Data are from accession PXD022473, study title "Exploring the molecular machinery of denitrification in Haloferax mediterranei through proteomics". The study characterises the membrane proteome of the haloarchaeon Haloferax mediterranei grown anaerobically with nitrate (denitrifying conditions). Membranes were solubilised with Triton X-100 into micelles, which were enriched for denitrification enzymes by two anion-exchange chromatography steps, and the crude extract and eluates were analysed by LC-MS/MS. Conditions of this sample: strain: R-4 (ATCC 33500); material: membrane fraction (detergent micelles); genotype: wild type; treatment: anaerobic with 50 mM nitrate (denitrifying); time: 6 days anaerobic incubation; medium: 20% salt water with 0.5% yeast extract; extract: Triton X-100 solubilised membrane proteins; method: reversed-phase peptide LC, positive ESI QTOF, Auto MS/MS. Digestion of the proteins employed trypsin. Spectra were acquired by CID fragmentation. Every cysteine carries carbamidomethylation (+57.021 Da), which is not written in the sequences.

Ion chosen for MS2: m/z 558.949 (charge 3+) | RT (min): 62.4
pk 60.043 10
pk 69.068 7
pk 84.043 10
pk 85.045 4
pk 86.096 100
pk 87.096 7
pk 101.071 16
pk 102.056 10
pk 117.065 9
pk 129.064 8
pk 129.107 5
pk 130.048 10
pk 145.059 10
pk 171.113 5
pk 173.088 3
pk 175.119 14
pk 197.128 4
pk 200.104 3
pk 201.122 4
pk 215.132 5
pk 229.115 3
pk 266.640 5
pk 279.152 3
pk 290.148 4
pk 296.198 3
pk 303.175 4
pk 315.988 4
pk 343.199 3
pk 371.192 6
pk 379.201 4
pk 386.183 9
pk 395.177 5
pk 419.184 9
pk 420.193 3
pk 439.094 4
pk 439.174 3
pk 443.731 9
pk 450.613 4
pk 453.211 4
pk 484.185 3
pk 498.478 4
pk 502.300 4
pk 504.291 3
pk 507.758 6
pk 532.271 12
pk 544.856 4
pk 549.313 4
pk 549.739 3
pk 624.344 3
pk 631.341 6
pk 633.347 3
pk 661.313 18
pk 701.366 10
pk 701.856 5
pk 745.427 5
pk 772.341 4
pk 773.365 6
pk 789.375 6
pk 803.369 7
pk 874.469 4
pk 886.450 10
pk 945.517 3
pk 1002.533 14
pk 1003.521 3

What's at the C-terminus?
R (arginine).

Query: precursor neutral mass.
That works out to 1673.825 Da: (m/z − 1.00728) × 3.

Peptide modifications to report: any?
No, there is none to report.

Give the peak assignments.
  175.119 y(1)
  290.148 y(2)
  419.184 y(3)
  532.271 y(4)
  266.640 y(4)²⁺
  661.313 y(5)
  789.375 y(6)
  701.366 y(11)²⁺
  145.059 b(2)
  773.365 b(7)
  886.450 b(8)
  443.731 b(8)²⁺
  507.758 b(9)²⁺
  772.341 y(6)-NH3
  386.183 y(6)-H2O²⁺
  60.043 a(1)
  117.065 a(2)
  371.192 internal-ELQ
  84.043 immonium E-H2O
  86.096 immonium L/I
  101.071 immonium Q
  102.056 immonium E

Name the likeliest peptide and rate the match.
SGELKEELQELEDR 99%

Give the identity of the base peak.
The peak at m/z 86.096 is assigned to immonium L/I, which represents the immonium ion of leucine or isoleucine.

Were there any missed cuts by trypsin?
The missed-cleavage count is 1, with no cut after K5.